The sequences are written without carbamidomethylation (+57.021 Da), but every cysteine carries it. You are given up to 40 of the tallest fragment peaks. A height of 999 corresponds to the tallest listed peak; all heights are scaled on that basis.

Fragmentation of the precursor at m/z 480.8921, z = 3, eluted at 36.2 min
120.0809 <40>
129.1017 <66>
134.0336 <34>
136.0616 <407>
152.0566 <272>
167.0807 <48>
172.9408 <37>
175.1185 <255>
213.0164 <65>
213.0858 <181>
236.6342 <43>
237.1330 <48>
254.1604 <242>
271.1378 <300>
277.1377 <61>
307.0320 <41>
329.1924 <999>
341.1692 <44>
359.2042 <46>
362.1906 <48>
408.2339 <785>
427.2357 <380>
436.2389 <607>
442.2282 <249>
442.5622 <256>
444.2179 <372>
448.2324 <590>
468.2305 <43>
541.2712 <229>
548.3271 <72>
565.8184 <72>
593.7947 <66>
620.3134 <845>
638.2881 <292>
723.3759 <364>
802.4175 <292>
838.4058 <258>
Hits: {"RPPGPDLS(ph)PDGPR": "99%"}
PTMs: phosphorylation on S8 | Elemental formula: C58H94N19O22P | Calculated monoisotopic mass: 1439.6558 Da | Error: -1.0 ppm | Share of listed intensity explained: 65% | Bond coverage: 7 of 12 | Protein: Fibroblast growth factor receptor 4 (FGFR4, P22455) | Taxon: Homo sapiens | Stretches of unproven order: R1-P2, P3-G4, P5-D6, L7-S8, G11-P12
Assignments: 175.1185 y1+ | 329.1924 y3+ | 444.2179 y4+ | 541.2712 y5+ | 271.1378 y5++ | 254.1604 b2+ | 408.2339 b4+ | 620.3134 b6+ | 723.3759 y7-H3PO4+ | 362.1906 y7-H3PO4++ | 838.4058 y8-H3PO4+ | 468.2305 y9-H3PO4++ | 593.7947 y12-H3PO4++ | 237.1330 b2-NH3+ | 802.4175 b8-H3PO4+ | 448.2324 precursor-H3PO4+++ | 213.0858 internal PD

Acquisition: The sample under study is from Homo sapiens. Digestion enzyme: trypsin. Analysis was carried out on Q Exactive Plus.